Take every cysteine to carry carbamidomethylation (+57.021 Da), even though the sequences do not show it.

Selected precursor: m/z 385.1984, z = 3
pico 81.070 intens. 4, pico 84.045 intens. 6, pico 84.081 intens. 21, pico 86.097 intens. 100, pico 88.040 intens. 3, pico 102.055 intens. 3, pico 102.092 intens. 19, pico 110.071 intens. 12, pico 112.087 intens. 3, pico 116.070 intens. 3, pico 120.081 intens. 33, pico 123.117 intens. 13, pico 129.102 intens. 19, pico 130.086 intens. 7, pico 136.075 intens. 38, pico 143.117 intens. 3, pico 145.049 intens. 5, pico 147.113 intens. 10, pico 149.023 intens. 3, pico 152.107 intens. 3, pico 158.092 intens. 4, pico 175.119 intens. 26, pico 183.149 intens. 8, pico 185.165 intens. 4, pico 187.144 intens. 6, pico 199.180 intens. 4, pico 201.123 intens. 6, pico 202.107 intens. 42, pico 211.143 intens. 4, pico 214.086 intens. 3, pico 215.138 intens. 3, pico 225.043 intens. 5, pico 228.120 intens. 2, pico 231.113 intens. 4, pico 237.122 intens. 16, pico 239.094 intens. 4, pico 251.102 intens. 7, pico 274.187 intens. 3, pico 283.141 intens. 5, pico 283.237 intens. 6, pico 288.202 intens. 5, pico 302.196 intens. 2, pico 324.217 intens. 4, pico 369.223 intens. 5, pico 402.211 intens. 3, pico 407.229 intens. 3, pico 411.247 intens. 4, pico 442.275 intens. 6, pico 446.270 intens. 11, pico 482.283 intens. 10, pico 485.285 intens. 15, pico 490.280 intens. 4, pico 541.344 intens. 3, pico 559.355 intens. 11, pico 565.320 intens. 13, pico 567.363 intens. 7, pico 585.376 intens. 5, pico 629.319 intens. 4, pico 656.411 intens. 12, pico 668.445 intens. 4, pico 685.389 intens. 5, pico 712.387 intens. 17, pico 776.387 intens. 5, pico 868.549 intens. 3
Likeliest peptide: LTYFM[Oxidation]AHVR, very high
Mods: oxidation on M5 | Molecular formula: C53H80N14O13S | Precursor error: -1.4 ppm | Protein: NADH dehydrogenase [ubiquinone] 1 alpha subcomplex subunit 7 (C4Q2F9) | Residues: 9-17 | Taxon: Schistosoma mansoni | Order not fixed by the main ion series: L1-T2
Assigned peaks: 86.097 [imm. L/I]; 136.075 [imm. Y]; 120.081 [imm. F]; 175.119 [y1]; 712.387 [y6-CH4SO]; 565.320 [y5-CH4SO]; 110.071 [imm. H]; 482.283 [y4]; 187.144 [a2]; 776.387 [y6]; 411.247 [y3]; 629.319 [y5]; 158.092 [y1-NH3]; 215.138 [b2]; 274.187 [y2]; 112.087 [imm. R-NH3]

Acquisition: Taxon: Schistosoma mansoni. Recorded for this sample: material: male posterior third (back end); time: adult, 45 days after mouse infection; sex: male. Proteolytic enzyme: trypsin.